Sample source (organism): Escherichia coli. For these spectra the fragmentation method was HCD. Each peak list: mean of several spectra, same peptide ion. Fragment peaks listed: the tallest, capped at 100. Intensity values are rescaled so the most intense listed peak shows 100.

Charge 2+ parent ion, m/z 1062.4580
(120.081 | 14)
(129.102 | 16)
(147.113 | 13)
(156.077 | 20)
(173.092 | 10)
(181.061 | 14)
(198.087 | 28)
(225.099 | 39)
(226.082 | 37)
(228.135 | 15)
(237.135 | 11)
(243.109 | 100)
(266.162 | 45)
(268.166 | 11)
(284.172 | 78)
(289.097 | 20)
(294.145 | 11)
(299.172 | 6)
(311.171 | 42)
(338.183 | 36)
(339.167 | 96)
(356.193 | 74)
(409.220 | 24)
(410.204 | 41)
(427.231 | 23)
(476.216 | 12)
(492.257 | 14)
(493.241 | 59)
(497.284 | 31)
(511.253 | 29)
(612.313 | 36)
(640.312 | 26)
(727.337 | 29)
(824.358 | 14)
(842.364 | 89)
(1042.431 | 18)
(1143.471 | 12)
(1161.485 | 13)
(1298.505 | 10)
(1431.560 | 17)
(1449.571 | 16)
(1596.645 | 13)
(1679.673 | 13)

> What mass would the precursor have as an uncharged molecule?
2122.901 Da, calculated as (m/z − 1.00728) × 2.

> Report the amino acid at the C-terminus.
Lysine (K).

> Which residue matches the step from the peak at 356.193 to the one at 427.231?
Observed 71.038, residue mass 71.037, matched to alanine (A).

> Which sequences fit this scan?
QNLATFC(cam)QTW(diox)DDDNVHK
Est. probability: 99%

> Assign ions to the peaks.
243.11 [b_2]; 339.17 [b_3-NH3]; 842.36 [y_7]; 284.17 [y_2]; 356.19 [b_3]; 266.16 [y_2-H2O]; 410.20 [b_4-NH3]; 225.10 [b_2-H2O]; 226.08 [b_2-NH3]; 612.31 [y_5]; 338.18 [b_3-H2O]; 497.28 [y_4]; 727.34 [y_6]; 511.25 [b_5-NH3]; 409.22 [b_4-H2O]; 427.23 [b_4]; 289.10 [C(cam)Q internal]; 1042.43 [y_8-H2O]; 1431.56 [y_11-H2O]; 1449.57 [y_11]; 129.10 [y_1-H2O]; 228.14 [NL internal]; 824.36 [y_7-H2O]; 120.08 [immonium F]; 1161.49 [y_9]; 1679.67 [y_13-H2O]; 147.11 [y_1]; 1596.65 [y_12]; 1143.47 [y_9-H2O]; 237.14 [VH internal]; 173.09 [AT internal]; 299.17 [NLA internal]